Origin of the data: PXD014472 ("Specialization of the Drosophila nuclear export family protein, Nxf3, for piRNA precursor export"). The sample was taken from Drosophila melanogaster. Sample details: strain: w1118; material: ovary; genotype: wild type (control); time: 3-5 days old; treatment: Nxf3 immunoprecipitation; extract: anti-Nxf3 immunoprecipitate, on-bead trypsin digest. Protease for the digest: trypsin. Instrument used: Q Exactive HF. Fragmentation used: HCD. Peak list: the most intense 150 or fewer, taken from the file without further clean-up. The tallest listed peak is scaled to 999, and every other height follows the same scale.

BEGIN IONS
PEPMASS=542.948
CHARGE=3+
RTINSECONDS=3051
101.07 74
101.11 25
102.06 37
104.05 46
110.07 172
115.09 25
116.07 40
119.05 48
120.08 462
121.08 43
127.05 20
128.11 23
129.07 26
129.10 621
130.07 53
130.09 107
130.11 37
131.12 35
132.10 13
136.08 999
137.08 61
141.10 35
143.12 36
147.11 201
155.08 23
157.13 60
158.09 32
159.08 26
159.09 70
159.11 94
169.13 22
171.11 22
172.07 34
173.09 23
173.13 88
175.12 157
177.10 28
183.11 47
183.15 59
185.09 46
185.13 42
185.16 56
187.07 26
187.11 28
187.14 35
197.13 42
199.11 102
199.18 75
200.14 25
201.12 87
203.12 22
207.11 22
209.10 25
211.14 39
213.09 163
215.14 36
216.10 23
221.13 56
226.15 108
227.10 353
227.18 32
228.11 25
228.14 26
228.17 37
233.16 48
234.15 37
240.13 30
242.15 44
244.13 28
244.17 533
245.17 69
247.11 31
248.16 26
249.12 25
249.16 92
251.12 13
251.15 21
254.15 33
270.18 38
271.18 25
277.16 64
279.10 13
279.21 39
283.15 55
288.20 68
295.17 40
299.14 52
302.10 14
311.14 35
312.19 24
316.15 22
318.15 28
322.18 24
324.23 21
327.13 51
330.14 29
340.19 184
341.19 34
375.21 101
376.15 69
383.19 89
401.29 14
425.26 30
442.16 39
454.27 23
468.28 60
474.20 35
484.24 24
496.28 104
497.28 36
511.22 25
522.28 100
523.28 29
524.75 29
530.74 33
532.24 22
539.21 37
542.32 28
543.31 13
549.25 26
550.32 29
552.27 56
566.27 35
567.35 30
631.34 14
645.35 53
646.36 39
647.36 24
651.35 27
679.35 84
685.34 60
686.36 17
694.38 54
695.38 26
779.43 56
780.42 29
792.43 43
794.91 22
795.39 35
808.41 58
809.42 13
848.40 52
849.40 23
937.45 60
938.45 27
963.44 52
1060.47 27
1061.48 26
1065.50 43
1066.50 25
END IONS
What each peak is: 147.11 is y_1, 244.17 is y_2, 375.21 is y_3, 522.28 is y_4, 685.34 is y_5, 848.40 is y_6, 963.44 is y_7, 1060.47 is y_8, 530.74 is y_8^2, 228.17 is b_2, 454.27 is b_4, 567.35 is b_5, 779.43 is b_7, 129.10 is y_1-18, 130.09 is y_1-17, 226.15 is y_2-18, 211.14 is b_2-17, 550.32 is b_5-17, 340.19 is int(PEI), 376.15 is int(PDY), 442.16 is int(DYY), 468.28 is int(KPEI), 474.20 is int(YYF), 539.21 is int(PDYY), 552.27 is int(PEIPD), 101.11 is K immonium, 102.06 is E immonium, 104.05 is M immonium, 120.08 is F immonium, 136.08 is Y immonium, 121.08 is F immonium isotope, 130.11 is y_1-18 isotope, 137.08 is Y immonium isotope, 245.17 is y_2 isotope, 341.19 is int(PEI) isotope, 523.28 is y_4 isotope, 849.40 is y_6 isotope, 1061.48 is y_8 isotope
Matches:
  VKPEIPDYYFMPK [very high, 99%]
Mods: none
Intensity explained: 48%
Backbone bonds with an ion: 10 of 12
Taxon: Drosophila melanogaster
Precursor neutral mass: 1625.822 Da
Specificity: one end was not made by the enzyme
Residues whose order the peaks leave open: V1-K2, P3-E4